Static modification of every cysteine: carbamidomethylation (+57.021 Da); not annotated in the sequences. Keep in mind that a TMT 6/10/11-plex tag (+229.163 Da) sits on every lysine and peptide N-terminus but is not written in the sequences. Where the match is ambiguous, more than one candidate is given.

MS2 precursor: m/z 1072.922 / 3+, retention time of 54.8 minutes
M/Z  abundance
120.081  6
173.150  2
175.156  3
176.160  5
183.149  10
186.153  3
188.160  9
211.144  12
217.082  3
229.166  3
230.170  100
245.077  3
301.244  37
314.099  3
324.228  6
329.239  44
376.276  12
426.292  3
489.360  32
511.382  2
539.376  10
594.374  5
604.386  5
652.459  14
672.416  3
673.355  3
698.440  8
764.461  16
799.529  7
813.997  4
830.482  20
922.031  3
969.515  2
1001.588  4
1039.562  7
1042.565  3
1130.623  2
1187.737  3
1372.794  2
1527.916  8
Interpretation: VPLLFSDEEDSEVPSGVKPEDLK
ID confidence: 0.99
Chemical formula: C136[13C]12H237N28[15N]3O47; Intensity explained: 90%; Bond coverage: 16 of 22; From protein: WASH complex subunit 2 (Washc2, Q6PGL7); Residues: 718-740; Taxon: Mus musculus; Stretches of unproven order: S6-D7, E9-D10, S11-E12, P14-S15, G16-V17, P19-E20
Matched peaks: immonium F 120.08; int PL-28 183.15; int PL 211.14; int SE 217.08; intact tag 230.17; int DE 245.08; a1 301.24; int PLL 324.23; b1 329.24; y1 376.28; b2 426.29; y2 489.36; a3 511.38; b3 539.38; y6^2 594.37; y3 604.39; b4 652.46; y8^2 672.42; int PLLFSD 673.36; int PSGVK 698.44; y10^2 764.46; b5 799.53; y11^2 814.00; y5 830.48; y13^2 922.03; b7 1001.59; b8 1130.62; y6 1187.74; y10 1527.92

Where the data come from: The sample was prepared from Mus musculus. Sample conditions: strain: C57BL/6 background; material: tibialis anterior muscle; health: mixed: healthy and Duchenne muscular dystrophy models; time: 80 weeks of age; multiplexed genotypes: wild type, mdx, mdx52 (3 mice each); fraction: IEF fraction 19. Enzyme: trypsin. The fragmentation method was HCD, and the measurements were made on Q Exactive.